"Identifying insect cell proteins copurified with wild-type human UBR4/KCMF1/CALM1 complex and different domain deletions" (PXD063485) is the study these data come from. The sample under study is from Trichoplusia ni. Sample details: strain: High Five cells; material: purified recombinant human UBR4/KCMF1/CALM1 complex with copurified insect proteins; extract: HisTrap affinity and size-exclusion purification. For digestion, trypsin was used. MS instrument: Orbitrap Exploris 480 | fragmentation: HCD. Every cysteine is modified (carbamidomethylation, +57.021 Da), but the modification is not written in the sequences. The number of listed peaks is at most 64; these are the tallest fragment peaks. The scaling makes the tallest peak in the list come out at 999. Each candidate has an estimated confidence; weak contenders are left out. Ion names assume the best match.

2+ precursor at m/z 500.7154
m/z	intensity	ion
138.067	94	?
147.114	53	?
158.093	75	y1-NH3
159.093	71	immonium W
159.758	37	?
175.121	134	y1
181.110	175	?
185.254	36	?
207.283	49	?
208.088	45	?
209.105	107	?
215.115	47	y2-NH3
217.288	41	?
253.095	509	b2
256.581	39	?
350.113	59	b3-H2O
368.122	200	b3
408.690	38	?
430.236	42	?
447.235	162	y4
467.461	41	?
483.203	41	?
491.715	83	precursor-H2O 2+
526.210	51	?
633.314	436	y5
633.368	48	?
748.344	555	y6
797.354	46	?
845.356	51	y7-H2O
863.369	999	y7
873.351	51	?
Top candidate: HDDWSQGR
Confidence: 99%
Modifications: none | Elemental formula: C41H57N15O15 | Precursor mass error: +0.4 ppm | Explained intensity: 77% | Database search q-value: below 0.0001 | Organism: Trichoplusia ni